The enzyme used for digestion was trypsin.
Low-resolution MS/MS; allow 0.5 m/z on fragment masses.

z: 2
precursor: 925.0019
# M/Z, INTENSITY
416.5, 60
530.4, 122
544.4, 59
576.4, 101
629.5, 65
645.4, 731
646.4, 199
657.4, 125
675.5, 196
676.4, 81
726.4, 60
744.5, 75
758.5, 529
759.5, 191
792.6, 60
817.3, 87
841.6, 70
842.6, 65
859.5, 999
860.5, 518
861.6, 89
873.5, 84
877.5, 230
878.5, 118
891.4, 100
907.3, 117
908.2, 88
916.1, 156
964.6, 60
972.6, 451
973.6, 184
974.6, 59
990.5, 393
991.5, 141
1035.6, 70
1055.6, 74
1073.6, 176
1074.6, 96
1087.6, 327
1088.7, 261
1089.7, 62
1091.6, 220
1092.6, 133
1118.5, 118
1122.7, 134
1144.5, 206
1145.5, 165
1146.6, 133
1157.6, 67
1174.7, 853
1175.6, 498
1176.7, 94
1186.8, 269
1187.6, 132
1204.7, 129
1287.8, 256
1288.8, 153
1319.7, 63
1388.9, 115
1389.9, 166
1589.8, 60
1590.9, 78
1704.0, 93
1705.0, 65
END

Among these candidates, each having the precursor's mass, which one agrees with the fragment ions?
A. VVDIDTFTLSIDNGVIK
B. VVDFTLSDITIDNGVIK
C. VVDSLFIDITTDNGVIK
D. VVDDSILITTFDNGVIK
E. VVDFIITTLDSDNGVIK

B fits best.

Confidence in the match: 0.99
Fragment matches:
y4: 416.5
y5: 530.4
y6: 645.4
y7: 758.5
y8: 859.5
y9: 972.6
y10: 1087.6
y11: 1174.7
y12: 1287.8
y13: 1388.9
b6: 675.5
b8: 877.5
b9: 990.5
b10: 1091.6
b11: 1204.7
b12: 1319.7
b15: 1589.8
y8-H2O: 841.6
y11-NH3: 1157.6
b6-H2O: 657.4
b7-H2O: 744.5
b10-H2O: 1073.6
b11-H2O: 1186.8
precursor-H2O(2+): 916.1
y6 M+1: 646.4
b6 M+1: 676.4
y7 M+1: 759.5
y8 M+1: 860.5
b8 M+1: 878.5
y9 M+1: 973.6
b9 M+1: 991.5
b10-H2O M+1: 1074.6
y10 M+1: 1088.7
b10 M+1: 1092.6
y11 M+1: 1175.6
b11-H2O M+1: 1187.6
y12 M+1: 1288.8